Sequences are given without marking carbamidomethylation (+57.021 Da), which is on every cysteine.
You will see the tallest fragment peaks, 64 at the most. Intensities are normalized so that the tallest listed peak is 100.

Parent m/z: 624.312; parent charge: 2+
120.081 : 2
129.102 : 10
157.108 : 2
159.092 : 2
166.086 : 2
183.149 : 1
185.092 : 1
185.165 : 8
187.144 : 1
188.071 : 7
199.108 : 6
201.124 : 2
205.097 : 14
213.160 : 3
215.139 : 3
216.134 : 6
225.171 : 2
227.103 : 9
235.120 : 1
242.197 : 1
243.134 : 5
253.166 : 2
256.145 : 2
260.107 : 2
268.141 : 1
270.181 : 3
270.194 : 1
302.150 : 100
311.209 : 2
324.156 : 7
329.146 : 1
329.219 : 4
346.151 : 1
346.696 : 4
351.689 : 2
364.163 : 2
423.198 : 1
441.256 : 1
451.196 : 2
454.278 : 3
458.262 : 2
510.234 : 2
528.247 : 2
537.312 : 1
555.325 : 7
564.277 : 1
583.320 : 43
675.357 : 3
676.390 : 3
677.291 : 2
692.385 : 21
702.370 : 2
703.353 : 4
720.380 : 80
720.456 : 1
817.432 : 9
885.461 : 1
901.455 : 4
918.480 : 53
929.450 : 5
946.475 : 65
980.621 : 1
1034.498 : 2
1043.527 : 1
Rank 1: RLPSEHPEPW (0.99)
Modified residues: none; Formula: C57H82N16O16; Monoisotopic mass: 1246.6095 Da; Intensity explained: 82%; Bond coverage: 7 of 9; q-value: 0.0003; Protein: NADH dehydrogenase [ubiquinone] 1 alpha subcomplex subunit 10, mitochondrial (nuo-4, Q21233); Position in protein: 38-47; Taxon: Caenorhabditis elegans; Observed mass: 1246.609 Da; Order not fixed by the main ion series: R1-L2, P3-S4
Peak annotations: 205.10 [y_1], 302.15 [y_2], 528.25 [y_4], 270.19 [b_2], 454.28 [b_4], 583.32 [b_5], 720.38 [b_6], 817.43 [b_7], 946.48 [b_8], 1043.53 [b_9], 510.23 [y_4-H2O], 253.17 [b_2-NH3], 702.37 [b_6-H2O], 703.35 [b_6-NH3], 351.69 [b_6-H2O^2], 929.45 [b_8-NH3], 242.20 [a_2], 555.33 [a_5], 692.39 [a_6], 918.48 [a_8], 185.09 [internal PS], 199.11 [internal PE-CO], 227.10 [internal PE], 235.12 [internal HP], 324.16 [internal PEP], 346.15 [internal EHP-H2O], 364.16 [internal EHP], 451.20 [internal PSEH], 677.29 [internal PSEHPE], 159.09 [W immonium]

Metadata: The biological source of the sample is Caenorhabditis elegans. Recorded for this sample: strain: syp-4::ha(ie29); gfp::cosa-1(meIs8); genotype: HA-tagged SYP-4, GFP-tagged COSA-1; material: meiotic nuclei from germline; time: young adult (48 hours after L1); medium: peptone-enriched nematode growth medium with E. coli OP50; treatment: bait: anti-HA antibody (SYP-4::HA); extract: anti-HA immunoprecipitation, in-gel digestion. The sample was digested using chymotrypsin.